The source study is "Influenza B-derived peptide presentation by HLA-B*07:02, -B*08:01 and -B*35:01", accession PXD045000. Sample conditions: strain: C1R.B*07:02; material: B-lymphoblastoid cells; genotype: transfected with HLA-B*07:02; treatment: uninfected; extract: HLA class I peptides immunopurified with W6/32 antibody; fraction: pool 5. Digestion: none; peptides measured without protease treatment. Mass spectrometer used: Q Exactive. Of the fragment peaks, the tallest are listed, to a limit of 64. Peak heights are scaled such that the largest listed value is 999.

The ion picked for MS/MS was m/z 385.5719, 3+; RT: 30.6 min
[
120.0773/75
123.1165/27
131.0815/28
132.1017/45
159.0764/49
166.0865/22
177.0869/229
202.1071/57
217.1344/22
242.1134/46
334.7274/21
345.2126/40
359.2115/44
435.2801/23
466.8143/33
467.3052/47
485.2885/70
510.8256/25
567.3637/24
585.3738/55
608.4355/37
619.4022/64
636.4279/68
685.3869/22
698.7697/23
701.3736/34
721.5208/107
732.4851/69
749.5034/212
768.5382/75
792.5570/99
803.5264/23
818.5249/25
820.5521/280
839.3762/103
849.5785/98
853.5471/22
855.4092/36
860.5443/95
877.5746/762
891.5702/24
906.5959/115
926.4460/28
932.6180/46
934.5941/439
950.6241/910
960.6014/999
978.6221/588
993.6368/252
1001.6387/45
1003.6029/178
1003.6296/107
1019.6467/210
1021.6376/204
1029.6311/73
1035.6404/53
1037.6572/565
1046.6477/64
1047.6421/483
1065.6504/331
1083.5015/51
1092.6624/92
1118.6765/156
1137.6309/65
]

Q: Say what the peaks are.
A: 177.0869 -> y2+; 636.4279 -> b5+; 820.5521 -> b7+; 877.5746 -> b8+; 978.6221 -> b9+; 1065.6504 -> b10+; 159.0764 -> y2-H2O+; 619.4022 -> b5-NH3+; 732.4851 -> b6-NH3+; 803.5264 -> b7-NH3+; 860.5443 -> b8-NH3+; 960.6014 -> b9-H2O+; 1047.6421 -> b10-H2O+; 608.4355 -> a5+; 792.5570 -> a7+; 849.5785 -> a8+; 950.6241 -> a9+; 1037.6572 -> a10+

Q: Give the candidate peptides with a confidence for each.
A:
1. RPRLIIAGTSA	99%